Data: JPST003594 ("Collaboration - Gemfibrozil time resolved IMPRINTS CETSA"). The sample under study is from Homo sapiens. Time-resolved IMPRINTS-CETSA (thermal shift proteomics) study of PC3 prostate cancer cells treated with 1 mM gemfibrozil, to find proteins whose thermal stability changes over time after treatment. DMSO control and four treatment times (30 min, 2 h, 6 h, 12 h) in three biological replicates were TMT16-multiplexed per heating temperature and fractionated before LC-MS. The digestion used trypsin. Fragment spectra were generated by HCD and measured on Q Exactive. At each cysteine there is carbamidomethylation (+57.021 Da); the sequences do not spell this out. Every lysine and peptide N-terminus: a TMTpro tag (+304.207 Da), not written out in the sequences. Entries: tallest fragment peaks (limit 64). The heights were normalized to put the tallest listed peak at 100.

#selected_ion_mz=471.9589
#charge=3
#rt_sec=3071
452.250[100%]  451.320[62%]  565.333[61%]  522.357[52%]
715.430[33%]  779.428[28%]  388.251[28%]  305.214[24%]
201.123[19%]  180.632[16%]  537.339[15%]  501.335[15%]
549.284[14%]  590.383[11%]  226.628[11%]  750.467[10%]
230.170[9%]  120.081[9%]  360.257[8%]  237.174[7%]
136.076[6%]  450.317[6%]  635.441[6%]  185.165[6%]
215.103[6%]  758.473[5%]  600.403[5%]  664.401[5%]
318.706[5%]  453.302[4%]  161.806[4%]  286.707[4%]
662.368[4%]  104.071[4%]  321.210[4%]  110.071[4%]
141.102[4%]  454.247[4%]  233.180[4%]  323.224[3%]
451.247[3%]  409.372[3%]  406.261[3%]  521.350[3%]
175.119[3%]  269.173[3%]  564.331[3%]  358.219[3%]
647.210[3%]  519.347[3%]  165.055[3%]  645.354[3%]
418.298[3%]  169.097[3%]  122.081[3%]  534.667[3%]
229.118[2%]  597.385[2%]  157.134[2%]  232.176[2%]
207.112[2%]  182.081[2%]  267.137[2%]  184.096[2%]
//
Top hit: M[+15.9949]LVDLAK, confident
Chemical formula: C51[13C]14H114N10[15N]4O17S | Precursor error: -0.7 ppm | Cleavages seen: 6 of 6 | Taxon: Homo sapiens | Neutral mass: 1412.855 Da
Fragment assignments:
| m/z | ion |
|---|---|
| 451.320 | y(1) |
| 522.357 | y(2) |
| 635.441 | y(3) |
| 750.467 | y(4) |
| 452.250 | b(1) |
| 565.333 | b(2) |
| 664.401 | b(3) |
| 779.428 | b(4) |
| 501.335 | b(2)-CH4SO |
| 600.403 | b(3)-CH4SO |
| 715.430 | b(4)-CH4SO |
| 537.339 | a(2) |
| 201.123 | internal DL-CO |
| 215.103 | internal VD |
| 229.118 | internal DL |
| 305.214 | tag ion |